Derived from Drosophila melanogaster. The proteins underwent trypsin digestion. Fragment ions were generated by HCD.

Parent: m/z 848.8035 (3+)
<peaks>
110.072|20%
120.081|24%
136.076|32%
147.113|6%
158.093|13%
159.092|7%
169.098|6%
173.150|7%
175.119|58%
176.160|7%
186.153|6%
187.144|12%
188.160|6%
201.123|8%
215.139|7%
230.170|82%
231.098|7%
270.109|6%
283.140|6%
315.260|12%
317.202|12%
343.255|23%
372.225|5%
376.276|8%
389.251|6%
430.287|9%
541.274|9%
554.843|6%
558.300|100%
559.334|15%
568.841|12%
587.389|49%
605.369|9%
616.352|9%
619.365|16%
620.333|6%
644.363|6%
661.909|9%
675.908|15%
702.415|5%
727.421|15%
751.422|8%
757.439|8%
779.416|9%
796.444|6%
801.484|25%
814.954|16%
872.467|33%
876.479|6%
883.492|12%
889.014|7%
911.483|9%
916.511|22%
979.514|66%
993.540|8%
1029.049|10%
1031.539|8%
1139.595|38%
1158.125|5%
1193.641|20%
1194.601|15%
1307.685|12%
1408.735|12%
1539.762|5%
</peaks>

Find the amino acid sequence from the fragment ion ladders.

Precursor m/z 848.8035, charge 3+, neutral mass 2543.389 Da.

y series (read from the C-terminus; start 19.018, water plus a proton):
y1 175.119: +156.101 = R
y3 389.251: +214.132 = a gap, perhaps L/I + T
y5 587.389: +198.138 = maybe V + V
y6 702.415: +115.026 = D
y7 801.484: +99.069 = V
y8 916.511: +115.027 = D
y9 1031.539: +115.028 = D
y10 1194.601: +163.062 = Y
y11 1307.685: +113.084 = L/I
y12 1408.735: +101.050 = T
Gap between the last y ion and the whole peptide (MH+): 1135.66 = a gap, not read here

We read the b series from the N-terminus, starting from a proton (1.007):
b1 317.202: +316.195 = S with the terminal +229.16
b2 430.287: +113.085 = L/I
b3 559.334: +129.047 = E
b4 616.352: +57.018 = G
b5 779.416: +163.064 = Y

The complement of y 1408.735 lies 357.25 from b 779.416: K(+229.16)

Reading, N- to C-terminus: (tmt)-SLEGYK(tmt)TLYDDVD(198.138 Da)(214.132 Da)R (unresolved stretches are given as masses). Any L could be I.

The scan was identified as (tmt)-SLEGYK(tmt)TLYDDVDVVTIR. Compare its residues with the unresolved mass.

- VV: calculated 198.137, observed 198.138
- TI: calculated 214.132, observed 214.132
Its calculated mass is 2543.389 Da, and the precursor gives 2543.389.

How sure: 99%
Fragment ions:
m/z 175.12: y1+
m/z 389.25: y3+
m/z 587.39: y5+
m/z 702.42: y6+
m/z 801.48: y7+
m/z 916.51: y8+
m/z 1031.54: y9+
m/z 1194.60: y10+
m/z 1307.69: y11+
m/z 1408.74: y12+
m/z 883.49: y13++
m/z 993.54: y15++
m/z 317.20: b1+
m/z 430.29: b2+
m/z 559.33: b3+
m/z 616.35: b4+
m/z 779.42: b5+
m/z 568.84: b6++
m/z 619.37: b7++
m/z 675.91: b8++
m/z 757.44: b9++
m/z 814.95: b10++
m/z 872.47: b11++
m/z 979.51: b13++
m/z 1029.05: b14++
m/z 158.09: y1-NH3+
m/z 372.23: y3-NH3+
m/z 751.42: a5+
m/z 187.14: int TL-CO
m/z 201.12: int VT
m/z 215.14: int TL
m/z 136.08: imm(Y)
m/z 230.17: whole tag